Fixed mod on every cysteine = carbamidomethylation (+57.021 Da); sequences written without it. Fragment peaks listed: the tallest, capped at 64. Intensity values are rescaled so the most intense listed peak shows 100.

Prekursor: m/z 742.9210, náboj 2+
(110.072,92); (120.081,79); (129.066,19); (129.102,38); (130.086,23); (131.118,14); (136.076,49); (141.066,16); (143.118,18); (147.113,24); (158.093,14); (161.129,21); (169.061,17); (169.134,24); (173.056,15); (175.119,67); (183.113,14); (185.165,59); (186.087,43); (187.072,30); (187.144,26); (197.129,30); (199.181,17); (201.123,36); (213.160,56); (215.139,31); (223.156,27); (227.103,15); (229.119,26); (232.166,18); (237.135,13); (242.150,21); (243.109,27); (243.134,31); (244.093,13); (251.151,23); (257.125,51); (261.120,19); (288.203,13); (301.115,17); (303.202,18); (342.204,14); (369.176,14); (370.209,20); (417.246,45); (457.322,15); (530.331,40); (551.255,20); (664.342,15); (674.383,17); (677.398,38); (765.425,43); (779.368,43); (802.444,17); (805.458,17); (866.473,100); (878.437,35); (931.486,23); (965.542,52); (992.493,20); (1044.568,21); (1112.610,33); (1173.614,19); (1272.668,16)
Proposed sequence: VLVELEQSGLIER
Reliability: very high
Mods: none; Molecular formula: C65H113N17O22; Precursor mass error: +1.9 ppm; Bond coverage: 9 of 12; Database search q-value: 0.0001; Measured neutral mass: 1483.827 Da
Fragment assignments:
158.093	y1-NH3
175.119	y1
185.165	a2
213.160	b2
342.204	int. LVE
417.246	y3
530.331	y4
674.383	y6
802.444	y7
931.486	y8
1044.568	y9
1173.614	y10

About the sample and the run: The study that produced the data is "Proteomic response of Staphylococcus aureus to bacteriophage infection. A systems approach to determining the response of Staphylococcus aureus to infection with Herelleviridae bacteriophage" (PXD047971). organism=Staphylococcus aureus. Sample conditions: strain: SA191REV (sequence type 239); material: cells; medium: LB. Peptides were generated by digestion with trypsin. Instrument for these spectra: Q Exactive HF.